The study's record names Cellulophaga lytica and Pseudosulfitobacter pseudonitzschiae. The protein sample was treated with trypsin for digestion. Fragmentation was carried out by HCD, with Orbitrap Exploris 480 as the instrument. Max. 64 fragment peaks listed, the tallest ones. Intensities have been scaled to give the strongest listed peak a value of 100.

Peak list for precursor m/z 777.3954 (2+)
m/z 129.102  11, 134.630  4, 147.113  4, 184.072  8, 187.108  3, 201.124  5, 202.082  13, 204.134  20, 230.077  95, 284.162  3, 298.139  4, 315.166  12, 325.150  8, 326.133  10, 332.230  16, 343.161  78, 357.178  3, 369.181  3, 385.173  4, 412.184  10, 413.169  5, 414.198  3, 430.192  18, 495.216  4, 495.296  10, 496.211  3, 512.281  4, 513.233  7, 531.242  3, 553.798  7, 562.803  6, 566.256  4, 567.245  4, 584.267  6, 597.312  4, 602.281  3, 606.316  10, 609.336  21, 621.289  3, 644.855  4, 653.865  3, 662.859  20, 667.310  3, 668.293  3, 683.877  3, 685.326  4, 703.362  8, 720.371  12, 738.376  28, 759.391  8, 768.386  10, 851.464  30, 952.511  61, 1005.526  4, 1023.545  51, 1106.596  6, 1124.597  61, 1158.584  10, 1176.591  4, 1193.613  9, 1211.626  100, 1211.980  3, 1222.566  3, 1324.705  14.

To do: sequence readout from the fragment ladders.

The precursor has m/z 777.3954 and charge 2+, which gives a neutral mass of 1552.776 Da.

Series: y; read from: C-terminus; start: water plus a proton (19.018):
y1 147.113: +128.095 = K
y2 204.134: +57.021 = G
y3 332.230: +128.096 = K
y4 495.296: +163.066 = Y
y5 609.336: +114.040 = N
y6 738.376: +129.040 = E
y7 851.464: +113.088 = L/I
y8 952.511: +101.047 = T
y9 1023.545: +71.034 = A
y10 1124.597: +101.052 = T
y11 1211.626: +87.029 = S
y12 1324.705: +113.079 = L/I
Spacing between the final y ion and MH+: 229.08 = perhaps D + N (order unknown)

b ladder from the N-terminus, baseline proton = 1.007:
b2 230.077: +229.070 = perhaps D + N (order unknown)
b3 343.161: +113.084 = L/I
b4 430.192: +87.031 = S
b5 531.242: +101.050 = T
b6 602.281: +71.039 = A
b 1222.566: +620.285 = a gap (residues unknown)
Delta (MH+ - H2O - last b): 313.21 = a gap (residues unknown)

So far the sequence reads [gap 229.070]LSTATLENYKGK, with masses in place of the unread parts. Each L may be isoleucine.

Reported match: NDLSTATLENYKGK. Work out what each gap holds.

229.070 Da is ND, whose residues add up to 229.070.
Whole peptide: calculated 1552.773 Da, measured 1552.776.

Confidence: secure, 99%
Fragment annotation:
1211.626,y11
230.077,b2
343.161,b3
1124.597,y10
952.511,y8
1023.545,y9
851.464,y7
738.376,y6
609.336,y5
662.859,y12^2
204.134,y2
430.192,b4
332.230,y3
1324.705,y12
202.082,a2
720.371,y13^2
315.166,a3
129.102,y1-H2O
495.296,y4
412.184,b4-H2O
606.316,y11^2
326.133,b3-NH3
768.386,prec-H2O^2
1193.613,y11-H2O
325.150,b3-H2O
513.233,b5-H2O
553.798,y10-H2O^2
1106.596,y10-H2O
562.803,y10^2
584.267,b6-H2O
201.124,LS internal
413.169,b4-NH3
147.113,y1
512.281,y9^2
1005.526,y9-H2O
597.312,y11-H2O^2
531.242,b5
187.108,y2-NH3
1222.566,b11
602.281,b6
667.310,b12-NH3^2
357.178,LEN internal